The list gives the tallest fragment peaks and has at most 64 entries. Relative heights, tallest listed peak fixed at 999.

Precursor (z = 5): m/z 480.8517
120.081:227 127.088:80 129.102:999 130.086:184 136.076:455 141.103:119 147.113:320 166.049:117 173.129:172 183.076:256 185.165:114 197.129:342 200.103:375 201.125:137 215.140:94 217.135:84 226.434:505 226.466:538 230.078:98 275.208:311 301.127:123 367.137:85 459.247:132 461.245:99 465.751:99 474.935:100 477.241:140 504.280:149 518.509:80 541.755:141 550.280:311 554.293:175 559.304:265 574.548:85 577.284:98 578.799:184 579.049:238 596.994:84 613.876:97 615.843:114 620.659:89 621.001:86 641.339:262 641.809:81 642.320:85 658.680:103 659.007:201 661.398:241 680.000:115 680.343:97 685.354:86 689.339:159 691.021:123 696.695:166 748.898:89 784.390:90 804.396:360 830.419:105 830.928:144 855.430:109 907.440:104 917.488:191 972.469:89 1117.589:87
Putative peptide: AQINDAKYHEISIIYHNDKK (99%)
Calculated monoisotopic mass: 2399.2234 Da | Error: -0.5 ppm | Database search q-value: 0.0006 | Organism: Homo sapiens | Observed mass: 2399.222 Da
Ions assigned:
- 147.11: y1
- 275.21: y2
- 504.28: y4
- 641.34: y5
- 804.40: y6
- 917.49: y7
- 459.25: y7++
- 1117.59: y9
- 559.30: y9++
- 615.84: y10++
- 748.90: y12++
- 830.42: y13++
- 658.68: y16+++
- 696.70: y17+++
- 200.10: b2
- 642.32: b11++
- 129.10: y1-H2O
- 130.09: y1-NH3
- 183.08: b2-NH3
- 477.24: parent-H2O^5
- 367.14: int(HND)
- 136.08: immonium Y
- 830.93: y13++ isotope

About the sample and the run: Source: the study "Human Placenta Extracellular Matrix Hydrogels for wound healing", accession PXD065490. Sample origin: Homo sapiens. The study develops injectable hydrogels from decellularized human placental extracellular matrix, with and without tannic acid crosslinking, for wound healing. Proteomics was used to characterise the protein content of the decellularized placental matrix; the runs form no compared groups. Peptides were generated by digestion with trypsin. Instrument for these spectra: Orbitrap Exploris 480.